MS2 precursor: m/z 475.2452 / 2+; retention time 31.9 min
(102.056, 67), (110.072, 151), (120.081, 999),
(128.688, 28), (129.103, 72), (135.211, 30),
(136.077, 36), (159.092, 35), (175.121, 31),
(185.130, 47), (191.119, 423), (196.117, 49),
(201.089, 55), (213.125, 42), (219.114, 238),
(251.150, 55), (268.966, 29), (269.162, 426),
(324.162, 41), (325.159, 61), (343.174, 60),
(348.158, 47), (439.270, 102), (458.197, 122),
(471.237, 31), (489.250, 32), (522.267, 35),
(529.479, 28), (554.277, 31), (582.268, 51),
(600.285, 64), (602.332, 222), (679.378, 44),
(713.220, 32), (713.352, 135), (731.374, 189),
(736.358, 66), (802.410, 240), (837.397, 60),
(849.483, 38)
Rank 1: FAEYGIHL [99%]
Modifications: none
Formula: C46H64N10O12
Calculated monoisotopic mass: 948.4705 Da
Precursor error: +5.6 ppm
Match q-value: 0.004
Neutral mass: 948.476 Da
Peptide ends: one end was not made by the enzyme
Order not fixed by the main ion series: G5-I6, H7-L8
Annotated peaks: 120.081 (imm(F)); 269.162 (y2); 191.119 (a2); 802.410 (y7); 219.114 (b2); 602.332 (y5); 731.374 (y6); 110.072 (imm(H)); 439.270 (y4); 102.056 (imm(E)); 201.089 (internal AE); 251.150 (y2-H2O); 348.158 (b3); 136.077 (imm(Y)); 471.237 (internal YGIH)

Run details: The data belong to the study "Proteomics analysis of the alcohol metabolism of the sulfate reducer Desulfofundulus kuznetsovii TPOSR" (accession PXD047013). Source species: Desulfofundulus sp. TPOSR. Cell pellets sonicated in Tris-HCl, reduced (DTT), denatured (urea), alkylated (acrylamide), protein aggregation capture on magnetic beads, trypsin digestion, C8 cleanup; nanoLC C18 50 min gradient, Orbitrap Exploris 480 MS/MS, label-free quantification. Experimental condition: strain: TPOSR (DSM 110707); genome: GCF_011393055.1; material: cells; treatment: lactate (20 mM) as electron donor; time: mid-exponential phase. The protein sample was treated with trypsin for digestion. Fragment spectra were generated by HCD and measured on Orbitrap Exploris 480.